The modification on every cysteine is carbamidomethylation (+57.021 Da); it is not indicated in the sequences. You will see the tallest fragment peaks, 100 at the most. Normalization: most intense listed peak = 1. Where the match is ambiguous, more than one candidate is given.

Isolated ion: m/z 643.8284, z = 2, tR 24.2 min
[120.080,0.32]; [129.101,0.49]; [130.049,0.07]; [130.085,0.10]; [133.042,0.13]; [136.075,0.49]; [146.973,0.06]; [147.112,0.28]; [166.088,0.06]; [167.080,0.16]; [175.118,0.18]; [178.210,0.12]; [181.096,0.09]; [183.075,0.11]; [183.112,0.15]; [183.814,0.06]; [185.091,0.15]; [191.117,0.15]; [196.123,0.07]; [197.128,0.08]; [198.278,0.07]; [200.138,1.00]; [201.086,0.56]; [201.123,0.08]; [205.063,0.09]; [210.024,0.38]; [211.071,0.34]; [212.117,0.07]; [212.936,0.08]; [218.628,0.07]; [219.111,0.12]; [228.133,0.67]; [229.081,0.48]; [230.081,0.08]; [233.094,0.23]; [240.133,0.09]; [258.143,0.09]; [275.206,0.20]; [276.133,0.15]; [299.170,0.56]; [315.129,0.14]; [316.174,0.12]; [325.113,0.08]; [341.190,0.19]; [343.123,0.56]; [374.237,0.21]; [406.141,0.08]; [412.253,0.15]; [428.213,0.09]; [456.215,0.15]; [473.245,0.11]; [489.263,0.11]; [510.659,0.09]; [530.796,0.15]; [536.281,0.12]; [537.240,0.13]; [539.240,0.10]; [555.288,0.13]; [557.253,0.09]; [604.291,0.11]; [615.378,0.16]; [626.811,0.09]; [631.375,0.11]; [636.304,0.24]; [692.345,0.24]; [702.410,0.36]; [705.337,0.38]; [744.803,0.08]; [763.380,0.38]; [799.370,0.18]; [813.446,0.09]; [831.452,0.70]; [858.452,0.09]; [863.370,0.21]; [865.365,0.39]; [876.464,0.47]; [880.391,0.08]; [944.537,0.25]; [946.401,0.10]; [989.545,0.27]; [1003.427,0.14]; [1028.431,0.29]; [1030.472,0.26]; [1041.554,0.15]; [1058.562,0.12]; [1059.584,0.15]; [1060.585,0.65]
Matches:
- (+42.01)-DANLEAENIKK [70%]
- something else [30%]
Neutral mass: 1285.642 Da
Labelled peaks: 147.112 (y1); 275.206 (y2); 631.375 (y5); 702.410 (y6); 831.452 (y7); 944.537 (y8); 229.081 (b2); 343.123 (b3); 129.101 (y1-18); 130.085 (y1-17); 813.446 (y7-18); 1041.554 (y9-17); 211.071 (b2-18); 325.113 (b3-18); 130.049 (a1); 201.086 (a2); 315.129 (a3); 299.170 (internal ANL); 428.213 (internal ANLE)

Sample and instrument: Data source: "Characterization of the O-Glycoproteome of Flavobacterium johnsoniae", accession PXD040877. Derived from Flavobacterium johnsoniae UW101. Experimental condition: strain: UW101; material: soluble fraction; extract: SDS-PAGE gel bands, trypsin digest. Proteins were subjected to digestion with trypsin. The mass spectrometer used for acquisition was Orbitrap Fusion Lumos.